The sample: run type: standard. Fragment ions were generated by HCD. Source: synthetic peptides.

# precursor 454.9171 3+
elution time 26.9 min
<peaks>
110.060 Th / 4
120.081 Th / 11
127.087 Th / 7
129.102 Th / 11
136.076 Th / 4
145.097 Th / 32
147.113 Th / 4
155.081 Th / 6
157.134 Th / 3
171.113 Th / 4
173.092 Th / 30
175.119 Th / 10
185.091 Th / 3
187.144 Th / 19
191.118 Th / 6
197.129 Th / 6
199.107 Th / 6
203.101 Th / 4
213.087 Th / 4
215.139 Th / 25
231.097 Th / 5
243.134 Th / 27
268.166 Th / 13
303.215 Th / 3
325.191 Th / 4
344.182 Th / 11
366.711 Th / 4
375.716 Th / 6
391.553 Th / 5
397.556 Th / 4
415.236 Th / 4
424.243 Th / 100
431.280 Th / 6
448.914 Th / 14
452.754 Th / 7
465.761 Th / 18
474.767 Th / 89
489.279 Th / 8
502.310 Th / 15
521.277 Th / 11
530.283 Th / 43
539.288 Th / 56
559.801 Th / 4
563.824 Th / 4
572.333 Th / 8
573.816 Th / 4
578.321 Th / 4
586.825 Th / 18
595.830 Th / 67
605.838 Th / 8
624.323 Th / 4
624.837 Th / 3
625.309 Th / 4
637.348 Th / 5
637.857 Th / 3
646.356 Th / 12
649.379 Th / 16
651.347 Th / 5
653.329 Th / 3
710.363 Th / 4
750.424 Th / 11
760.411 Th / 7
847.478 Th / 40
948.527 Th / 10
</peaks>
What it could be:
1. ATLETPTFAQKR [0.99]
Mods: none
Molecular formula: C60H99N17O19
Neutral mass: 1361.729 Da
Peaks accounted for:
- y1, 175.119
- y2, 303.215
- y4, 502.310
- y5, 649.379
- y5^2, 325.191
- y6, 750.424
- y6^2, 375.716
- y7, 847.478
- y7^2, 424.243
- y8, 948.527
- y8^2, 474.767
- y9^2, 539.288
- y10^2, 595.830
- y10^3, 397.556
- y11^2, 646.356
- b2, 173.092
- y6-H2O^2, 366.711
- y7-H2O^2, 415.236
- y8-H2O^2, 465.761
- y9-H2O^2, 530.283
- y10-H2O^2, 586.825
- y11-H2O^2, 637.348
- b2-H2O, 155.081
- b3-H2O, 268.166
- a2, 145.097
- parent-H2O^3, 448.914
- int TP-CO, 171.113
- int TL-CO, 187.144
- int TL-H2O, 197.129
- int TP, 199.107
- int ET-CO, 203.101
- int ET-H2O, 213.087
- int TL, 215.139
- int ET, 231.097
- int LE, 243.134
- int TLE, 344.182
- imm(F), 120.081